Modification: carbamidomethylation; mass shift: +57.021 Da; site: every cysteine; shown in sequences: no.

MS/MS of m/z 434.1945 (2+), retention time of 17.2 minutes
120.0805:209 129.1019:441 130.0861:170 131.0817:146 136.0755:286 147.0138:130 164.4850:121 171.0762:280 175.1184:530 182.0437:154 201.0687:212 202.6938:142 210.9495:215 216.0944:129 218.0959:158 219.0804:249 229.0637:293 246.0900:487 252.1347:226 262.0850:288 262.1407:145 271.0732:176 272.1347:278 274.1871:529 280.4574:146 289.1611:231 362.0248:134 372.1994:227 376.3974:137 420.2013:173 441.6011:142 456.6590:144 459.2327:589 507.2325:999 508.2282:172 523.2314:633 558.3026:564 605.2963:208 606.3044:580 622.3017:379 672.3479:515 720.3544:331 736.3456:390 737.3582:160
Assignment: M[Oxidation]NVSMNR, 0.50; MNVSM[Oxidation]NR, 0.45
The doubt is over which residue is modified.
Measured neutral mass: 866.374 Da
Peak identities, assuming the first:
175.1184 y1
262.0850 b2
272.1347 y2-NH3
289.1611 y2
420.2013 y3
507.2325 y4
606.3044 y5

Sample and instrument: Enzyme used for proteolysis: trypsin. Acquisition: HCD on Q Exactive HF.